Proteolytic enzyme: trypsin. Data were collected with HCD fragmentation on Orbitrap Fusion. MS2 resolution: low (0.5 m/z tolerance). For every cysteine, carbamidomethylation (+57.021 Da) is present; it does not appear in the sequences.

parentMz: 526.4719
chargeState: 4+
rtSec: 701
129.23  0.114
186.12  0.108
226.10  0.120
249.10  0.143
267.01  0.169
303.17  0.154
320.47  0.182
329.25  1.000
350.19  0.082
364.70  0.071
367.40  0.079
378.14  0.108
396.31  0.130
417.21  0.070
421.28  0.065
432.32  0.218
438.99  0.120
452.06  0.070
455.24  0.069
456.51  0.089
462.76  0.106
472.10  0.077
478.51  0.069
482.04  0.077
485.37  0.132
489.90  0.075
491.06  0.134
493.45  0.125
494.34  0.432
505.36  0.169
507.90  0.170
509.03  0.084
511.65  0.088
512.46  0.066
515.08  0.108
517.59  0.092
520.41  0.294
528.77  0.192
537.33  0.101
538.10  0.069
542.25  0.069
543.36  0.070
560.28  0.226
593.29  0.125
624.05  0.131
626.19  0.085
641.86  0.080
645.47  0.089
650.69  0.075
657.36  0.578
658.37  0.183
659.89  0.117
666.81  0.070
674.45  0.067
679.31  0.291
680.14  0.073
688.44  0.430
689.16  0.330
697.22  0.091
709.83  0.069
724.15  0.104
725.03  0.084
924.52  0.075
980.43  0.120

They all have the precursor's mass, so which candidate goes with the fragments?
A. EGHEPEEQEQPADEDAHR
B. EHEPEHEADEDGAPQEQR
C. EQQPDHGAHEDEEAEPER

The answer is B, EHEPEHEADEDGAPQEQR. Matched b and y ions by option: 5 for A, 16 for B and 4 for C.

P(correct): 0.99
What each peak is: b2-H2O (249.10), b2 (267.01), y2 (303.17), y5++ (329.25), y6++ (364.70), b3-H2O (378.14), b3 (396.31), y3 (432.32), b9-H2O++ (528.77), y4-H2O (542.25), y4-NH3 (543.36), y4 (560.28), b10-H2O++ (593.29), y5 (657.36), y5 13C (658.37), b11++ (659.89), b12-H2O++ (679.31), b12++ (688.44), b13++ (724.15)